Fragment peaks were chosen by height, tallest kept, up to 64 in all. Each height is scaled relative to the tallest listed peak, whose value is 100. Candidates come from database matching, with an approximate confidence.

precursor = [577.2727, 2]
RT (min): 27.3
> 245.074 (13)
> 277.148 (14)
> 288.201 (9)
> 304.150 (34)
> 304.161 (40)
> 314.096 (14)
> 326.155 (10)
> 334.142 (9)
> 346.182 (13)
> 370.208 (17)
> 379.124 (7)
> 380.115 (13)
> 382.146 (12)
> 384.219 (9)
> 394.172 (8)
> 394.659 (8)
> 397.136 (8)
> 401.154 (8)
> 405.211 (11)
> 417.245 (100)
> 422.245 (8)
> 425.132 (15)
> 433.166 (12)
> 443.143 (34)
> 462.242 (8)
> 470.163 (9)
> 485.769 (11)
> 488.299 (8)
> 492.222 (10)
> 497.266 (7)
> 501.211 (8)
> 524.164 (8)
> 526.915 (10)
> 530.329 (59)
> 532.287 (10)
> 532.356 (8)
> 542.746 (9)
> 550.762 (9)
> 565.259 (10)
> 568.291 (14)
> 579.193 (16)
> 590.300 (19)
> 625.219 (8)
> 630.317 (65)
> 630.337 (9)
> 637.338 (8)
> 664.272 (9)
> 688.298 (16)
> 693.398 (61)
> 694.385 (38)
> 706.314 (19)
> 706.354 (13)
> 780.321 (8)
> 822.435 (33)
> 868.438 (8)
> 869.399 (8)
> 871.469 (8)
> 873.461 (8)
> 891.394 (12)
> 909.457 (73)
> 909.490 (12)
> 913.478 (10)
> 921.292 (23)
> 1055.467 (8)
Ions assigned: 245.074 [b2]; 304.161 [y2]; 314.096 [b3-H2O]; 417.245 [y3]; 443.143 [b4-H2O]; 530.329 [y4]; 693.398 [y5]; 822.435 [y6]
First choice: EDSEYLLER (prob. 99%)
Elemental formula: C49H76N12O20
Calculated mass: 1152.5299 Da
Error: +0.8 ppm
Backbone bonds with an ion: 6 of 8
From protein: DUF2336 domain-containing protein (CCNA_02408, A0A0H3CC06)
Position in protein: 356-364

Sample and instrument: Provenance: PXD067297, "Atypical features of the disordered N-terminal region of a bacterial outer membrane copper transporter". Species sampled: Caulobacter vibrioides NA1000. Experimental condition: strain: NA1000; medium: PYE. Cleaved with trypsin. What were the spectra measured on? timsTOF Pro.